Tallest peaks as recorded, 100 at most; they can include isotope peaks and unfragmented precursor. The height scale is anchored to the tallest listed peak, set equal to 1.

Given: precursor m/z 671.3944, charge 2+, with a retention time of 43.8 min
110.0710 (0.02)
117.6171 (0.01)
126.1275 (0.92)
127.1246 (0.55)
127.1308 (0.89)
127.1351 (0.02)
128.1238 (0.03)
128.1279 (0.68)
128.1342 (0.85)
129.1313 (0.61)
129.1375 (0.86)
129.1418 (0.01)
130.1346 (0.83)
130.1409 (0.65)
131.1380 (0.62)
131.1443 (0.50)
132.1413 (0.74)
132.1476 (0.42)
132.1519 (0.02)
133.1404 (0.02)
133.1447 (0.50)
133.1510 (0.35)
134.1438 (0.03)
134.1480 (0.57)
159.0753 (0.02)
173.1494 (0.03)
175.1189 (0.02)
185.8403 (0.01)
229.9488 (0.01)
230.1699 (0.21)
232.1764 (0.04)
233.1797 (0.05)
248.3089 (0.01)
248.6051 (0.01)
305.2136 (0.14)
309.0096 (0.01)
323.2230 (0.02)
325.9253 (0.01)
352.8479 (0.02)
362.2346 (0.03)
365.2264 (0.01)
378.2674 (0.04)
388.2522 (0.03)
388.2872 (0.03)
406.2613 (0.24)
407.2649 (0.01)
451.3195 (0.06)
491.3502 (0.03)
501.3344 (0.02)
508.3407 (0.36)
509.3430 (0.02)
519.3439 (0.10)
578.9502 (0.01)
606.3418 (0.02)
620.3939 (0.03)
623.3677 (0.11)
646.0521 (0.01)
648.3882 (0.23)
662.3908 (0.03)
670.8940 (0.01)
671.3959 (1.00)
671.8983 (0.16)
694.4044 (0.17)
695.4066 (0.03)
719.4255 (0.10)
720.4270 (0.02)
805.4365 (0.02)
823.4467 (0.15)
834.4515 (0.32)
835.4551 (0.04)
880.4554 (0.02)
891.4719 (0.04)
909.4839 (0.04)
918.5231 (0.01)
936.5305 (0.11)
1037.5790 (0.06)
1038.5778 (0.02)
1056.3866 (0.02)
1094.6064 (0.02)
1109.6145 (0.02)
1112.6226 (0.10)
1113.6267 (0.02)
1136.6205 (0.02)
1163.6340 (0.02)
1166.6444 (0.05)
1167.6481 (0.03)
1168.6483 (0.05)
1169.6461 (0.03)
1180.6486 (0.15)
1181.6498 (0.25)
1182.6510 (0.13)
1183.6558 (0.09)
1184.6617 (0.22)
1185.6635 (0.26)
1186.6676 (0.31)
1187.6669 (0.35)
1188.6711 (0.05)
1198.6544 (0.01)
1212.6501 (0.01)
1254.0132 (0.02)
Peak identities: y1 +K(tmtpro) = 451.3195 | y2 +G = 508.3407 | y3 +N(deam) = 623.3677 | y4 +A = 694.4044 | y5 +E = 823.4467 | y6 +I = 936.5305 | b1 +(tmtpro)-T = 406.2613 | b2 +I = 519.3439 | b3 +E = 648.3882 | b4 +A = 719.4255 | b5 +N(deam) = 834.4515 | b6 +G = 891.4719 | y3-NH3 = 606.3418 | y5-H2O = 805.4365 | y6-H2O = 918.5231 | b2-H2O = 501.3344 | a1 = 378.2674 | a2 = 491.3502 | a3 = 620.3939 | p-H2O^2 = 662.3908 | p^2 = 671.3959 | tag ion = 305.2136 | tag reporter = 126.1275 | tag reporter = 127.1246 | tag reporter = 127.1308 | tag reporter = 127.1351 | tag reporter = 128.1238 | tag reporter = 128.1279 | tag reporter = 128.1342 | tag reporter = 129.1313 | tag reporter = 129.1375 | tag reporter = 129.1418 | tag reporter = 130.1346 | tag reporter = 130.1409 | tag reporter = 131.1380 | tag reporter = 131.1443 | tag reporter = 132.1413 | tag reporter = 132.1476 | tag reporter = 132.1519 | tag reporter = 133.1404 | tag reporter = 133.1447 | tag reporter = 133.1510 | tag reporter = 134.1438 | tag reporter = 134.1480 | b1 iso1 = 407.2649 | y2 iso1 = 509.3430 | p^2 iso1 = 671.8983 | y4 iso1 = 695.4066 | b4 iso1 = 720.4270 | b5 iso1 = 835.4551
Candidates, best first: {"(tmtpro)-TIEAN(deam)GK(tmtpro)": "confident, 99%"}
PTMs: a TMTpro tag on the N-terminus, deamidation on N5 and a TMTpro tag on K7
Formula: C46[13C]14H102N10[15N]4O19
Cleavages seen: 6 of 6
From protein: Dihydropyrimidinase-related protein 3 (DPYSL3, Q14195)
Residues: 57-63
Protein's organism: Homo sapiens
Observed mass: 1340.774 Da

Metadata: The origin of the sample is Homo sapiens. Cleavage enzyme: trypsin. MS2 spectra: HCD, acquired on Orbitrap Exploris 480.